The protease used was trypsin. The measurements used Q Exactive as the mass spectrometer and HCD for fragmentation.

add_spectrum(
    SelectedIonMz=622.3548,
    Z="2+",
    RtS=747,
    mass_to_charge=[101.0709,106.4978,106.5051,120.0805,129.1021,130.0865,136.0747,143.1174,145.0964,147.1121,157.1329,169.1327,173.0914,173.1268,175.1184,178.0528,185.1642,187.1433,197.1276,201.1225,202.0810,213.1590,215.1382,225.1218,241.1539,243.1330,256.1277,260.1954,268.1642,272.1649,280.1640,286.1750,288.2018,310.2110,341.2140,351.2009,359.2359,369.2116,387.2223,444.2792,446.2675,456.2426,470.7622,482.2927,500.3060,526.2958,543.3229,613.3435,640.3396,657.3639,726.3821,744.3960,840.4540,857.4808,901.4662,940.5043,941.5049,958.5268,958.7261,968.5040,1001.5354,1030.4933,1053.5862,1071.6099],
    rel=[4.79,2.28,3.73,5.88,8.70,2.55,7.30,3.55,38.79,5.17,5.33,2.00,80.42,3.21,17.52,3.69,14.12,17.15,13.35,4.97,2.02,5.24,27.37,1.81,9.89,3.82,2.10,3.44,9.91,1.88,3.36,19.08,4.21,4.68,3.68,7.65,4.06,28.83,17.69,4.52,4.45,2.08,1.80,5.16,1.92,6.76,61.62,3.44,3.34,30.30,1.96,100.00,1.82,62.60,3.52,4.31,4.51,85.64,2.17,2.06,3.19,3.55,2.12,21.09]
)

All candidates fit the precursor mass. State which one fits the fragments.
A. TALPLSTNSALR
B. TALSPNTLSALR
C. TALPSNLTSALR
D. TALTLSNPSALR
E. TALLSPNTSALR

The answer is D.

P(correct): 99%
Fragment assignments:
- 744.3960: y7
- 958.5268: y9
- 173.0914: b2
- 857.4808: y8
- 543.3229: y5
- 145.0964: a2
- 657.3639: y6
- 369.2116: b4-H2O
- 215.1382: int LT
- 1071.6099: y10
- 286.1750: b3
- 387.2223: b4
- 175.1184: y1
- 187.1433: int LT-CO
- 197.1276: int LT-H2O
- 268.1642: b3-H2O
- 526.2958: y5-NH3
- 482.2927: b5-H2O
- 201.1225: int LS
- 941.5049: y9-NH3
- 446.2675: y4
- 288.2018: y2
- 359.2359: y3
- 613.3435: precursor-H2O 2+
- 640.3396: y6-NH3
- 173.1268: int LS-CO
- 256.1277: int PSA
- 202.0810: int SN
- 726.3821: y7-H2O
- 500.3060: b5
- 840.4540: y8-NH3
- 470.7622: y9-H2O 2+